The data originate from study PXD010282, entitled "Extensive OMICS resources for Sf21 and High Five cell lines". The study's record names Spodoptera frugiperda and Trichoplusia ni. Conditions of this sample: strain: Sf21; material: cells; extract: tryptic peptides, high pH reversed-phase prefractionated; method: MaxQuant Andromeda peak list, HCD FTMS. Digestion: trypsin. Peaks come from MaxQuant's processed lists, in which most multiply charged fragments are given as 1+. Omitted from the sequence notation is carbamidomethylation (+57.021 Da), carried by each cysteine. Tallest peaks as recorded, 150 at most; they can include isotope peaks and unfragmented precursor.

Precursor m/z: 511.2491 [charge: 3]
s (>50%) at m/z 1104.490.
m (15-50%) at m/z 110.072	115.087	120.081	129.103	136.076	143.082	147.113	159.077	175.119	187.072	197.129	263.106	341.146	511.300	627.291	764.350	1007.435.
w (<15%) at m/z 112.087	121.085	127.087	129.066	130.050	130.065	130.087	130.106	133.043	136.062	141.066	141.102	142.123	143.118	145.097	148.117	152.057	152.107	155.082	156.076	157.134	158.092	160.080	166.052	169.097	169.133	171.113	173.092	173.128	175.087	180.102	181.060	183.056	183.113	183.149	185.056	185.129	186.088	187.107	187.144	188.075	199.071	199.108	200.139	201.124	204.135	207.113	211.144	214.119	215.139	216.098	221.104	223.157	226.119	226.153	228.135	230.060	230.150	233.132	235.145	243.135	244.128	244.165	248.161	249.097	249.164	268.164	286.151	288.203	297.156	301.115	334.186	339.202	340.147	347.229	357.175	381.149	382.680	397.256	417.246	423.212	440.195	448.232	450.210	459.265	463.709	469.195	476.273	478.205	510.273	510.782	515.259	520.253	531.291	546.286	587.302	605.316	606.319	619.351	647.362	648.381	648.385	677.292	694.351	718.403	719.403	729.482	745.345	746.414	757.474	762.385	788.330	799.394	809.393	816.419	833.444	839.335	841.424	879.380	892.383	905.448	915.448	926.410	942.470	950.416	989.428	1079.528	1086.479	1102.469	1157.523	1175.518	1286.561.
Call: unassigned
Measured neutral mass: 1530.725 Da